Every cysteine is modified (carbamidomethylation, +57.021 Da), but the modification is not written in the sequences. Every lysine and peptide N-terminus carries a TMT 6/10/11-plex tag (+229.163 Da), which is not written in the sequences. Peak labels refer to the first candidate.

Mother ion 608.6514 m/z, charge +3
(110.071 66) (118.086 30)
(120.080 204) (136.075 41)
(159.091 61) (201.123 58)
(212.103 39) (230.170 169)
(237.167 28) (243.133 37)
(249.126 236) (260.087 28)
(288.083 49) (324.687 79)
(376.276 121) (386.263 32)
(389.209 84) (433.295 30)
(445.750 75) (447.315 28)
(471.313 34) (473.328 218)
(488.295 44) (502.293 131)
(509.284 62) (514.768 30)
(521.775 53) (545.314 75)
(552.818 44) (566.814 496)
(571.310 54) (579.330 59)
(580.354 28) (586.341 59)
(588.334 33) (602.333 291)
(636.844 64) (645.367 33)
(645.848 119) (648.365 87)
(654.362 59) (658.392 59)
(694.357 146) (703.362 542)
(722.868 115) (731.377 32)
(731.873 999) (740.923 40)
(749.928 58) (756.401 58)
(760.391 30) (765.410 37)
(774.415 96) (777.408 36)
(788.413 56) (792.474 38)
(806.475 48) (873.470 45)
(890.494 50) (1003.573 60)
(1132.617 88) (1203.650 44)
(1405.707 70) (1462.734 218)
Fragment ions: 731.873 -> b11++; 703.362 -> b10++; 566.814 -> b7++; 602.333 -> b8++; 249.126 -> y2+; 1462.734 -> b11+; 120.080 -> immonium F; 230.170 -> cleaved tag; 694.357 -> b10-H2O++; 502.293 -> b6++; 645.848 -> b9++; 722.868 -> b11-H2O++; 1132.617 -> b7+; 648.365 -> b3+; 389.209 -> b4++; 324.687 -> b3++; 445.750 -> b5++; 1405.707 -> b10+; 636.844 -> b9-H2O++; 1003.573 -> b6+; 788.413 -> b12++; 890.494 -> b5+; 873.470 -> b5-NH3+; 1203.650 -> b8+; 243.133 -> int(EI); 777.408 -> b4+; 118.086 -> y1+; 260.087 -> int(SDG)
Peptide call: RFDEILEASDGIMV
How sure: 99%
Error: -0.8 ppm | Intensity explained: 70% | Backbone bonds with an ion: 11 of 13 | Organism: Homo sapiens | Neutral mass: 1822.932 Da | Peptide ends: one end was not made by the enzyme | Order not fixed by the main ion series: R1-D3

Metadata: Taxonomy: Homo sapiens. Sample details: material: cultured cells. Protease used: trypsin. MS instrument: Orbitrap Fusion Lumos | fragmentation: HCD.